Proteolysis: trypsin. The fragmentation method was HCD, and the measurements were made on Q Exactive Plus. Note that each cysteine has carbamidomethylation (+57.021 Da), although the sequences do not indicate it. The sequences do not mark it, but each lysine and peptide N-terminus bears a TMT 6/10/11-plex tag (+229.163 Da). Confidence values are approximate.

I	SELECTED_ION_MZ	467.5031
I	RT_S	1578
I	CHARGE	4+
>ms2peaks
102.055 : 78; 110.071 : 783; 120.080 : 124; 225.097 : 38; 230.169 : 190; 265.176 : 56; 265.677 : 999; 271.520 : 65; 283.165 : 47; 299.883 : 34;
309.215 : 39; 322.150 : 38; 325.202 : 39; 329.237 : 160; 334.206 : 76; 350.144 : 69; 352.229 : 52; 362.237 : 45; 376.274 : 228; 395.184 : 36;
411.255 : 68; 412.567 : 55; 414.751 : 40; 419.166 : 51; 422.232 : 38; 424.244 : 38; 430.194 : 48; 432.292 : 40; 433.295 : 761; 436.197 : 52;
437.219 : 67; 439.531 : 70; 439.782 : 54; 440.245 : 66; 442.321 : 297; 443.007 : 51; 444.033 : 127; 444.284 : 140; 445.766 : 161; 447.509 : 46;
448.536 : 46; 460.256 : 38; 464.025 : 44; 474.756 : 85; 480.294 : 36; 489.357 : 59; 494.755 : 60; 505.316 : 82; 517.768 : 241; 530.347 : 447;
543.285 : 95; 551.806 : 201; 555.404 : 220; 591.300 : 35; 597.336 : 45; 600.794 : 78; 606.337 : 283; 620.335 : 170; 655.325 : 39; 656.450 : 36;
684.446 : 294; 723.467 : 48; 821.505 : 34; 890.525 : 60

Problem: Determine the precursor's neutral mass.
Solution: 1865.983 Da, i.e. (m/z − 1.00728) × 4.

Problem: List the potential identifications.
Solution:
  VLLEHS[Phospho]PDHPGK (almost certain, 99%)

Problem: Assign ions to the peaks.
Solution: 102.055 imm. E, 110.071 imm. H, 230.169 whole tag, 265.677 y3^2+, 329.237 b1, 334.206 y4^2+, 350.144 internal PDH, 376.274 y1, 395.184 y8^3+, 411.255 b5^2+, 433.295 y2, 440.245 y6^2+, 442.321 b2, 443.007 p-H3PO4^4+, 445.766 b6-H3PO4^2+, 474.756 y7-H3PO4^2+, 494.755 b6^2+, 530.347 y3, 543.285 b7^2+, 551.806 b8-H3PO4^2+, 555.404 b3, 600.794 b8^2+, 620.335 b9-H3PO4^2+, 656.450 a4, 684.446 b4, 821.505 b5, 890.525 b6-H3PO4

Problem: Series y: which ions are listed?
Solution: y1, y2, y3, y4, y6 and y8.

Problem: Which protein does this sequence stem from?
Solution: Transcriptional regulator Kaiso isoform X1 (zbtb33, A0ACD6B5A9), residues 307 to 318.

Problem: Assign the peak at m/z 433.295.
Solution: The peak at m/z 433.295 is y2: the last 2 residues (GK), charge 1+.

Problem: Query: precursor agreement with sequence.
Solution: That is an error of +1.4 ppm, since the calculated m/z is 467.5024.